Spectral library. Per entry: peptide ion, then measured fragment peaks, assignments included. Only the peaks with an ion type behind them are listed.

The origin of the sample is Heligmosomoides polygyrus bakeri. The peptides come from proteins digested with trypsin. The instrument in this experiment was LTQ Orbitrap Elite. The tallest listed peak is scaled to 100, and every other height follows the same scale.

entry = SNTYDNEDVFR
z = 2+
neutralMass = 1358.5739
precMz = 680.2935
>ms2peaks
136.075(10) imm(Y)
175.117(13) y1
185.058(11) b2-NH3
188.103(3) internal-NT-CO
202.082(68) b2
216.097(4) internal-NT
237.123(21) internal-TY-CO
247.109(4) internal-TY-H2O
265.118(5) internal-TY
275.134(7) a3
279.097(2) internal-YD
285.118(23) b3-H2O
303.129(33) b3
322.187(20) y2
362.134(4) internal-TYD-H2O
380.145(4) internal-TYD
448.181(5) b4-H2O
529.233(5) y8++
536.281(21) y4
570.752(11) y9-H2O++
579.758(4) y9++
627.771(10) y10-H2O++
647.314(3) y5-H2O
665.326(15) y5
671.286(14) p-H2O++
779.368(40) y6
877.372(6) y7-NH3
894.395(100) y7
1040.433(4) y8-NH3
1057.457(66) y8
1140.493(4) y9-H2O
1158.505(41) y9
//
Confidence: almost certain

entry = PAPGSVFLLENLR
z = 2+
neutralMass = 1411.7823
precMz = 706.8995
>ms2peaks
120.080(2) imm(F)
127.086(1) internal-PG-CO
141.101(16) a2
155.081(6) internal-PG
169.097(18) b2
175.117(3) y1
224.103(3) internal-PGS-H2O
242.113(11) internal-PGS
323.171(11) b4
341.182(11) internal-PGSV
402.246(4) y3
410.203(2) b5
488.251(6) internal-PGSVF
491.261(2) b6-H2O
509.272(2) b6
531.289(9) y4
601.333(4) internal-PGSVFL
613.848(10) y11-H2O++
622.853(100) y11++
644.373(16) y5
658.372(12) y12++
697.891(1) p-H2O++
757.456(18) y6
904.525(36) y7
1003.594(9) y8
1090.625(9) y9
1147.645(14) y10
1244.698(30) y11
1315.734(3) y12
//
Confidence: almost certain

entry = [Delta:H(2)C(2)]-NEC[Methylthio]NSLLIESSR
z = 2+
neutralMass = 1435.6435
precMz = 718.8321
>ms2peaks
102.054(10) imm(E)
113.070(17) a1
141.065(7) b1
175.119(7) y1
242.113(59) a2
253.082(3) b2-NH3
262.151(5) y2
270.108(100) b2
349.183(26) y3
391.111(4) a3
419.105(17) b3
478.226(56) y4
533.148(11) b4
591.311(61) y5
602.168(17) b5-H2O
620.181(18) b5
704.394(81) y6
710.319(11) p-NH3++
715.250(11) b6-H2O
817.479(39) y7
886.502(3) y8-H2O
904.511(42) y8
1001.528(9) y9-NH3
1018.553(48) y9
1150.523(13) y10-NH3
1167.549(74) y10
//
Confidence: highly likely